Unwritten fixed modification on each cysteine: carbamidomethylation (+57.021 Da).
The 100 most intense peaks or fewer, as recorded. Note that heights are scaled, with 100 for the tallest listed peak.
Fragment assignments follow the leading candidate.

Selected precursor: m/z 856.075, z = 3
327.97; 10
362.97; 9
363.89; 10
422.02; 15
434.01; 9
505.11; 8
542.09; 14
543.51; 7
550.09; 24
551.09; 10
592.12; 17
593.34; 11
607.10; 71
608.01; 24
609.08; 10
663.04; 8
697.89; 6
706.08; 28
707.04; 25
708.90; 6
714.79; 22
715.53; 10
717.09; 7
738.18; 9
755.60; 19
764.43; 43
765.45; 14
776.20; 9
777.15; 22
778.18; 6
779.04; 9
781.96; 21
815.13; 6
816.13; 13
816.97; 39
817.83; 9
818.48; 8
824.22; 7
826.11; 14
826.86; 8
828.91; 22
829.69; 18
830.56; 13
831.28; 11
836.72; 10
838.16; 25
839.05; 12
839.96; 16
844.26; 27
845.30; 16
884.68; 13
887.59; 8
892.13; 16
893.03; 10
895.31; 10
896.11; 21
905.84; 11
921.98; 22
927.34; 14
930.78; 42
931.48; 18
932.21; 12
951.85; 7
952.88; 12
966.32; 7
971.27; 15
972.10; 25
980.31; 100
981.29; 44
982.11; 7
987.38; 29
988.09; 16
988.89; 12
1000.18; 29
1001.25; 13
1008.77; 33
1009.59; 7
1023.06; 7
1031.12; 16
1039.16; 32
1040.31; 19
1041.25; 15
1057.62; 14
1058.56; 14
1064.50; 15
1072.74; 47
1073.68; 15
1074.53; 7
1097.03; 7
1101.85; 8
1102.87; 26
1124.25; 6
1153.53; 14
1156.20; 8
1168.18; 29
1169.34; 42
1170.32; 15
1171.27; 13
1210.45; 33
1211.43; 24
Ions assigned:
ion	m/z
y4	422.02
y10	1169.34
b4	362.97
b10	1124.25
b17^2	930.78
b18^2 +R	1008.77
b19^2 +E	1072.74
b22^2 or y22^2	1210.45
y10 isotope	1170.32
First choice: FGSALEFVWSSEGEYAVRESTSK 60%
Precursor neutral mass: 2565.203 Da

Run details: The proteins were cleaved with trypsin. Ions fragmented via CID. Fragment m/z values are accurate only to about 0.5.